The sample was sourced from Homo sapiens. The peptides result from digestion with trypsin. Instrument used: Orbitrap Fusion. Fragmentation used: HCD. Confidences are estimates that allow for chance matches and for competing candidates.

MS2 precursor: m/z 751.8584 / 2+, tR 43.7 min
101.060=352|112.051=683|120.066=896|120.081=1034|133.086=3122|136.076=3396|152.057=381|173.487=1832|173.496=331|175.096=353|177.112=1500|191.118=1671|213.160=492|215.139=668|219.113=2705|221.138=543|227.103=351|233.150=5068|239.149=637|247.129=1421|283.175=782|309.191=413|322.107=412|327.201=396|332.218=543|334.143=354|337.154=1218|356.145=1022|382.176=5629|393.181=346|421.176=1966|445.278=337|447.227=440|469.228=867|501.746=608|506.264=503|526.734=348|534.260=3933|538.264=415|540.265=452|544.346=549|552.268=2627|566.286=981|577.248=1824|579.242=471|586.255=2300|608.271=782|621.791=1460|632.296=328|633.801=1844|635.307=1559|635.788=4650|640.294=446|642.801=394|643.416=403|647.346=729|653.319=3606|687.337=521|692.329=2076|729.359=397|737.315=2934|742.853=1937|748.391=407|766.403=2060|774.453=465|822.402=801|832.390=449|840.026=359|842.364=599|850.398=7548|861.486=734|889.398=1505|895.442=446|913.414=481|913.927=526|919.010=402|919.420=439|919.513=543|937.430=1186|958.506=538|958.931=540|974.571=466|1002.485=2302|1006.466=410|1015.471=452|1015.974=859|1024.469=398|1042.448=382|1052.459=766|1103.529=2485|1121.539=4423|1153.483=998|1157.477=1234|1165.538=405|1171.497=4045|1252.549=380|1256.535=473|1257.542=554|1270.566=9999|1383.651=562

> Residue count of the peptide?
The peptide has 13 residues.

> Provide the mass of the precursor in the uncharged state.
1501.702 Da = 2 × (m/z − 1.00728).

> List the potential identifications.
AFYPEEISSM[Oxidation]VLT (99%)

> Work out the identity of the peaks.
y1 (120.066), y2 (233.150), y3 (332.218), y5 (566.286), y6 (653.319), y7 (766.403), y8 (895.442), y10 (1121.539), b2 (219.113), b3 (382.176), b5 (608.271), b6 (737.315), b7 (850.398), b8 (937.430), b9 (1024.469), b10 (1171.497), b11 (1270.566), b12 (1383.651), y2-H2O (215.139), y6-H2O (635.307), y7-H2O (748.391), y10-H2O (1103.529), b7-H2O (832.390), b8-H2O (919.420), b10-H2O (1153.483), b11-H2O (1252.549), a2 (191.118), a7 (822.402), precursor-H2O(2+) (742.853), internal VL (213.160), internal PE (227.103), internal SSM[Oxidation] (322.107), internal SM[Oxidation]V (334.143), internal PEE (356.145), internal SSM[Oxidation]V (421.176), internal SM[Oxidation]VL (447.227), internal PEEI (469.228), imm. F (120.081), imm. Y (136.076)

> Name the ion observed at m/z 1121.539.
m/z 1121.539 = y10; the last 10 residues (PEEISSMVLT), charge 1+.

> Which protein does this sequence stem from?
Heat shock 70 kDa protein 1-like (HSPA1L, P34931), residues 115 to 127 (other genes whose proteins hold it: 1).

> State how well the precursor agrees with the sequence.
Using the theoretical m/z of 751.8578, one obtains an error of +0.8 ppm.

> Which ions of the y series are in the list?
y1, y2, y3, y5, y6, y7, y8 and y10.